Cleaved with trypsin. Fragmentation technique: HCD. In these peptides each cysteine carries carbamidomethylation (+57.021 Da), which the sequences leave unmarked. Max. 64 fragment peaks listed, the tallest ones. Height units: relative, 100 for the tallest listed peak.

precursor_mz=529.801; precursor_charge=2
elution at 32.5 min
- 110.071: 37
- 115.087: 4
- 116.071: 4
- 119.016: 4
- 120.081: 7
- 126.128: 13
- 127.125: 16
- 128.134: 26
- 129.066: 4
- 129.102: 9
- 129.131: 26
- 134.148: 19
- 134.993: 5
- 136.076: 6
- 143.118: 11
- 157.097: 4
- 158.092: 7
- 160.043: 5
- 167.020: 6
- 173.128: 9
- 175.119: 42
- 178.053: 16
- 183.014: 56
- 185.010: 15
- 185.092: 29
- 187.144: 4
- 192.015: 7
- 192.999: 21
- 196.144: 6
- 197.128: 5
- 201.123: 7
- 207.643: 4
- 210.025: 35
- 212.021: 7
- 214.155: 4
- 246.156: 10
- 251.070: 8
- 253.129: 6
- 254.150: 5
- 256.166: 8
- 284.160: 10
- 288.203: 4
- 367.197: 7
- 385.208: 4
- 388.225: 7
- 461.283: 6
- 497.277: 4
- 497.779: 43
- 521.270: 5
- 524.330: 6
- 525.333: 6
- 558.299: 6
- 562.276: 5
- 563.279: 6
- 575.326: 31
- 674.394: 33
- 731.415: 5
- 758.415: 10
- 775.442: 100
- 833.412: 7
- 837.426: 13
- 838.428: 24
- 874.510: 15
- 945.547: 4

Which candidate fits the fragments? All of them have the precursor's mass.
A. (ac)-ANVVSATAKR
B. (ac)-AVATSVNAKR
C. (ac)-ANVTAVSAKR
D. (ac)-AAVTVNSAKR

D ((ac)-AAVTVNSAKR). The counts of b and y ions that match are 2 for A, 7 for B, 3 for C and 11 for D.

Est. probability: 99%
Interpreted peaks:
175.12	y1+
461.28	y4+
575.33	y5+
674.39	y6+
775.44	y7+
388.23	y7++
874.51	y8+
945.55	y9+
185.09	b2+
284.16	b3+
385.21	b4+
158.09	y1-NH3+
558.30	y5-NH3+
758.42	y7-NH3+
367.20	b4-H2O+
157.10	a2+
256.17	a3+